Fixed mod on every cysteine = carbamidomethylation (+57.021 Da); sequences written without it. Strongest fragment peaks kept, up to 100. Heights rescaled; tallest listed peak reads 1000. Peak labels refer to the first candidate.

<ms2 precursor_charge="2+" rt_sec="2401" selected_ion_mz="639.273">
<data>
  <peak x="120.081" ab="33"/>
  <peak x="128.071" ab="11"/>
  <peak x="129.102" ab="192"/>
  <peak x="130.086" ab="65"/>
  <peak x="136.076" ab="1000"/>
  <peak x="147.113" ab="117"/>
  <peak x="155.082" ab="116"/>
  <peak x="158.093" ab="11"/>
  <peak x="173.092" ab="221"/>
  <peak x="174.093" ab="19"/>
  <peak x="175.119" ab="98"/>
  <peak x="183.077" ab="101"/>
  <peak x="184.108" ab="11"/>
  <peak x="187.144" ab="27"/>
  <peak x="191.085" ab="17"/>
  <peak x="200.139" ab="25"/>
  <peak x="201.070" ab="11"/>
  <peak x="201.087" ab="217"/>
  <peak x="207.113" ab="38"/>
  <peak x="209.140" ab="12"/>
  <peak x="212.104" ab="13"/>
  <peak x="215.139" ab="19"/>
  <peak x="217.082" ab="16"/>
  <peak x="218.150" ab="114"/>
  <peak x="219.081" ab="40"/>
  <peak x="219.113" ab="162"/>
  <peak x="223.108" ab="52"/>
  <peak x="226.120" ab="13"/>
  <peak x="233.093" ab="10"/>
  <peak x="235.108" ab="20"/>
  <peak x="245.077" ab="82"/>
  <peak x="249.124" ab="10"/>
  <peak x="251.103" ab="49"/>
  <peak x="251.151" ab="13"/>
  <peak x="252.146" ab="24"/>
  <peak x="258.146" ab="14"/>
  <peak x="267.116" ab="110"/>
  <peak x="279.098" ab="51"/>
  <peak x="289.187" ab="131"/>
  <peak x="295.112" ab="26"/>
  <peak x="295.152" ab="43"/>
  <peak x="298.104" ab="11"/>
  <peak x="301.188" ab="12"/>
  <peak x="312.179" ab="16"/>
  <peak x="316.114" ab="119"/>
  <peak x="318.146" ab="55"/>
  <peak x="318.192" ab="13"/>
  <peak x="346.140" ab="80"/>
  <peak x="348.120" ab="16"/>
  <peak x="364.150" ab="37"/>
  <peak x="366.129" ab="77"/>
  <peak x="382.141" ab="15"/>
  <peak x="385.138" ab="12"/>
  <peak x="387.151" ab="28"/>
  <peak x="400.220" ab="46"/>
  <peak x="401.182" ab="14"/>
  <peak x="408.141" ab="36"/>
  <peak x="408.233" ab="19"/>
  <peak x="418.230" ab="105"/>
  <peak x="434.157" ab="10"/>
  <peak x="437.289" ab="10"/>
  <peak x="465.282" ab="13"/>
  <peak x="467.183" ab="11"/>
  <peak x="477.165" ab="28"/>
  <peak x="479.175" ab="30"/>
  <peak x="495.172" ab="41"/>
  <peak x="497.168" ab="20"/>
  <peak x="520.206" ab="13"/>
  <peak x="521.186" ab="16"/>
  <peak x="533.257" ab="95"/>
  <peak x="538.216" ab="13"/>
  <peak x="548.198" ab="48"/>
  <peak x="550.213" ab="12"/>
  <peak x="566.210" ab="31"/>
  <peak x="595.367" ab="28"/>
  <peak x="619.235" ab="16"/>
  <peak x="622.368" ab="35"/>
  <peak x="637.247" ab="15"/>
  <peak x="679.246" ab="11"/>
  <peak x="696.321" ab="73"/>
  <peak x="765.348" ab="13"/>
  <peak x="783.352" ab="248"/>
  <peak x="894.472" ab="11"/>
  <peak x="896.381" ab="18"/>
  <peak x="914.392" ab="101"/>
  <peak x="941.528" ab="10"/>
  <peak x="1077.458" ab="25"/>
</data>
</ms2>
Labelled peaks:
ion	m/z
y1	147.113
y2	218.150
y3	289.187
y4	418.230
y5	533.257
y6	696.321
y7	783.352
y8	914.392
y9	1077.458
b2	201.087
b3	364.150
y1-H2O	129.102
y1-NH3	130.086
y2-H2O	200.139
y4-H2O	400.220
y7-H2O	765.348
y8-H2O	896.381
b2-H2O	183.077
b3-H2O	346.140
a2	173.092
internal MS-CO	191.085
internal MS-H2O	201.070
internal AY-CO	207.113
internal DE-CO	217.082
internal MS	219.081
internal SY-CO	223.108
internal SY-H2O	233.093
internal AY	235.108
internal DE	245.077
internal SY	251.103
internal YM-CO	267.116
internal YD	279.098
internal YM	295.112
internal DEA-H2O	298.104
internal DEA	316.114
internal SYD-H2O	348.120
internal SYD	366.129
internal YMS	382.141
internal DEAA	387.151
internal YDE	408.141
internal YDEA	479.175
internal SYDE	495.172
internal MSYD	497.168
imm. Y	136.076
Best hit: EAYMSYDEAAK
How sure: confident
Mods: none | Chemical formula: C55H80N12O21S | Calculated monoisotopic mass: 1276.5282 Da | Bonds covered: 9 of 10 | Protein: Treponemal membrane protein, putative (TDE_2432, Q73JI6) | Protein positions: 253-263 | Residues whose order the peaks leave open: E1-A2

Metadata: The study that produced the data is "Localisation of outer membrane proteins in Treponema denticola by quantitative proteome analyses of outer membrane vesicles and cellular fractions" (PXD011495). The sample analysed here came from Treponema denticola ATCC 35405. The sample: strain: ATCC 35405. The peptides result from digestion with trypsin. Spectra were acquired by HCD fragmentation; the instrument was Q Exactive.